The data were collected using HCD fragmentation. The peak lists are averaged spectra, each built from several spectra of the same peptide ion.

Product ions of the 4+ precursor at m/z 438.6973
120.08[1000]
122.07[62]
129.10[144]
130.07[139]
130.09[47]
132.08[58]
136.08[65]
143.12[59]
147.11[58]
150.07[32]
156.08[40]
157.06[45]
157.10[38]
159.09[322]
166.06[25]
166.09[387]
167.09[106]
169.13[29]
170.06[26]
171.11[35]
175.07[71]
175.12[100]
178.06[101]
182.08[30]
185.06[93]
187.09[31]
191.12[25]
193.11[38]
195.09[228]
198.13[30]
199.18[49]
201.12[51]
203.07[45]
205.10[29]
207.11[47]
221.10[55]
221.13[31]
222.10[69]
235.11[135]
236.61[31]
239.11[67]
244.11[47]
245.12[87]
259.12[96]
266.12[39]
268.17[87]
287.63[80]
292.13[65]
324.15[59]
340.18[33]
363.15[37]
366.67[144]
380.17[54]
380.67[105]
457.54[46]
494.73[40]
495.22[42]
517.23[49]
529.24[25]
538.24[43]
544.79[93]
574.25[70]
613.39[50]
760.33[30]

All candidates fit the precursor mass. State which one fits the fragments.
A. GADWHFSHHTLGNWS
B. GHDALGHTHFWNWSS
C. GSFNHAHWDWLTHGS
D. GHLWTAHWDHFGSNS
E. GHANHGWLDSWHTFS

(E)
Matched b and y ions per candidate: 2 for A, 1 for B, 2 for C, 1 for D and 11 for E.

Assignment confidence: near certain
Identified fragments:
195.09 b2
266.12 b3
380.17 b4
517.23 b5
259.12 b5(2+)
574.25 b6
287.63 b6(2+)
760.33 b7
380.67 b7(2+)
494.73 b9(2+)
538.24 b10(2+)
235.11 y2-H2O
363.15 b4-NH3
529.24 b10-H2O(2+)
167.09 a2
175.07 internal-DS-CO
185.06 internal-DS-H2O
203.07 internal-DS
221.10 internal-HT-H2O
239.11 internal-HT
244.11 internal-GW
324.15 internal-WH
120.08 imm. F
159.09 imm. W
495.22 b9(2+) 13C